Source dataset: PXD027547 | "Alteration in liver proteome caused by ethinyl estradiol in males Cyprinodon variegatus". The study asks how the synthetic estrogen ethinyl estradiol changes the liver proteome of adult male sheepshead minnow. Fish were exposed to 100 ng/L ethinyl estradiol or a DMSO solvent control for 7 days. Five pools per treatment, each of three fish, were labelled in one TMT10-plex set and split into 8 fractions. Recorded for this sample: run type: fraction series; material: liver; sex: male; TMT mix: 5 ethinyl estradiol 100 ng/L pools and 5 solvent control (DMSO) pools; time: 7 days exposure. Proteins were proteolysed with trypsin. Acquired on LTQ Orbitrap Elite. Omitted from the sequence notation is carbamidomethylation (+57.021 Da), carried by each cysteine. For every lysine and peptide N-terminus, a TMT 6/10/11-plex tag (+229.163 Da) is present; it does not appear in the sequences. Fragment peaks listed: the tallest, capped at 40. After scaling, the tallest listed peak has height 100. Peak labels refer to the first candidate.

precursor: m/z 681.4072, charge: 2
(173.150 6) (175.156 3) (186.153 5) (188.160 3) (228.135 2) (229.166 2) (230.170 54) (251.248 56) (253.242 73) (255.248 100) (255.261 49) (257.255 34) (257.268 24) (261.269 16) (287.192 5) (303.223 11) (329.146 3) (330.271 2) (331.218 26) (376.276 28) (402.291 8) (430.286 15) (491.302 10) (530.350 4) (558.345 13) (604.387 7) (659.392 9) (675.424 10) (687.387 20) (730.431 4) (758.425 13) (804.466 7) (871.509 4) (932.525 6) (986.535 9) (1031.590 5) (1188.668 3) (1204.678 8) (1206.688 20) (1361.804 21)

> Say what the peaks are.
230.170 tag ion
376.276 y1
331.218 b1
1361.804 precursor
687.387 b4
430.286 b2
558.345 b3
758.425 b5
303.223 a1
675.424 y4
491.302 y2
986.535 b7
659.392 a4
402.291 a2
604.387 y3
804.466 y5
932.525 y6
1031.590 y7
871.509 b6
530.350 a3
730.431 a5
329.146 internal-QEA

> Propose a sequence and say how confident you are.
TVQEALDK
Probability correct: 99%
Not ruled out: -

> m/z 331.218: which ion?
m/z 331.218: b1, the first residue (T), charge 1+.

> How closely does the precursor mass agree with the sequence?
The calculated m/z equals 681.4057; accordingly, the error equals +2.3 ppm.

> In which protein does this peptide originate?
ATP-binding cassette, sub-family B (MDR/TAP), member 11b (A0A3Q2CPV8), residues 1246 to 1253; the same sequence is also encoded elsewhere (other genes: 6).